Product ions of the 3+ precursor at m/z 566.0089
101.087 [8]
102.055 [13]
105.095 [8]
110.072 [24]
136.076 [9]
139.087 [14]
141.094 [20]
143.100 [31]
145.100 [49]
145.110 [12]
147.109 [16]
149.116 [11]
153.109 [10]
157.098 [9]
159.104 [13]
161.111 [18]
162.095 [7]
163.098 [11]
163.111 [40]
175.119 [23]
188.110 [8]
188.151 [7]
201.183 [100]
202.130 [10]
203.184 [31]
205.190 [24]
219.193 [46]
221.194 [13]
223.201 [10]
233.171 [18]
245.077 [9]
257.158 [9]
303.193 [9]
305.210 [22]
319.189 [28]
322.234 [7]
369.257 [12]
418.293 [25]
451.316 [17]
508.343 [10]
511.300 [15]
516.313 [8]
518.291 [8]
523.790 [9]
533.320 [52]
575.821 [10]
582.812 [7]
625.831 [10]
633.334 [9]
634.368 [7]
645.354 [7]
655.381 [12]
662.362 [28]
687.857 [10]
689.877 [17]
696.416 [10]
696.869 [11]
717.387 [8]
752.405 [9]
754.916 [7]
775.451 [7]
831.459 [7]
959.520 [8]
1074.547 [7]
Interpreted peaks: 175.119 y1 +R, 516.313 y4 +EIV, 645.354 y5 +E, 831.459 y7 +SV, 959.520 y8 +Q, 369.257 b1^2 +[iTRAQ8plex]-K[iTRAQ8plex], 655.381 b6^2, 257.158 y2-NH3, 102.055 imm. E, 305.210 tag ion
Matches:
1. [iTRAQ8plex]-K[iTRAQ8plex]QSVEEIVR (confidence 90%)
PTMs: an iTRAQ 8-plex tag on the N-terminus and an iTRAQ 8-plex tag on K1; Chemical formula: C60[13C]14H130N20[15N]2O22; Theoretical neutral mass: 1695.0140 Da; Backbone bonds with an ion: 6 of 8; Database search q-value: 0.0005; Protein match: Phosphoglucomutase-like protein 5 (PGM5, Q15124); Residues: 411-419

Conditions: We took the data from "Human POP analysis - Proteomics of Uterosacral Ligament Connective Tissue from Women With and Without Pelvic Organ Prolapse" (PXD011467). Sample source (organism): Homo sapiens. Sample conditions: material: uterosacral ligament connective tissue. The protein sample was treated with trypsin for digestion. Run on Q Exactive.